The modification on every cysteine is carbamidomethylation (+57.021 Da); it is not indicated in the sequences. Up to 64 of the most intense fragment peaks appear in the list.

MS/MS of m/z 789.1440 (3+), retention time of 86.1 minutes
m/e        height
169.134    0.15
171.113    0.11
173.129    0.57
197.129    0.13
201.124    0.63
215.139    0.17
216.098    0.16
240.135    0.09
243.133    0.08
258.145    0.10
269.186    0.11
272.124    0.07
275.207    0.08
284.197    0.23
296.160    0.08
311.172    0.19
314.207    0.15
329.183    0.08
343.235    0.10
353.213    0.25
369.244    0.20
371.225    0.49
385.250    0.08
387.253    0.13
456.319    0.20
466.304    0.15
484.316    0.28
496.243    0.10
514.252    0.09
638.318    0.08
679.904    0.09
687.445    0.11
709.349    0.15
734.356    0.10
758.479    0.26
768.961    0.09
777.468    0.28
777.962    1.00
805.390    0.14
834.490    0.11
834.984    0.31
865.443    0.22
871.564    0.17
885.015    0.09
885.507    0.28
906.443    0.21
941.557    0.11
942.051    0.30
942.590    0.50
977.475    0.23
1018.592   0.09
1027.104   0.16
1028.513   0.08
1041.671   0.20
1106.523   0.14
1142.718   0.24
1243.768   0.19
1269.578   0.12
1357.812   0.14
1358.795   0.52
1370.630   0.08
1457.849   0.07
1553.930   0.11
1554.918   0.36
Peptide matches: {"SLIGIITNPVNTTVAIAAEVLKK": "99%"}
Molecular formula: C107H189N27O32 | Error: +4.6 ppm | Protein's organism: Photorhabdus laumondii | Observed mass: 2364.410 Da
Explained peaks:
mz,ion
169.134,int. PV-CO
171.113,int. IG
173.129,a2
197.129,int. PV
201.124,b2
215.139,int. IT
216.098,int. TN
272.124,int. AAE
275.207,y2
284.197,int. LIG
311.172,int. NPV
314.207,b3
329.183,int. ITN
385.250,int. GIIT
456.319,a5
466.304,b5-H2O
484.316,b5
687.445,y6
758.479,y7
768.961,y15-NH3^2+
777.468,y15^2+
834.490,y16^2+
871.564,y8
885.015,y17^2+
941.557,y18^2+
1041.671,y10
1142.718,y11
1243.768,y12
1357.812,y13
1553.930,y15

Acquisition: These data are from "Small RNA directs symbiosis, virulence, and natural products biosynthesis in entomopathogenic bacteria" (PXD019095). Organism of origin: Photorhabdus laumondii. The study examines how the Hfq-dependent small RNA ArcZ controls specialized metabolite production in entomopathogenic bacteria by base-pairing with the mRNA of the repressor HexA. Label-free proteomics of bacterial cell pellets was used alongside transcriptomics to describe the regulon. enzyme=trypsin. The spectra were recorded on Q Exactive.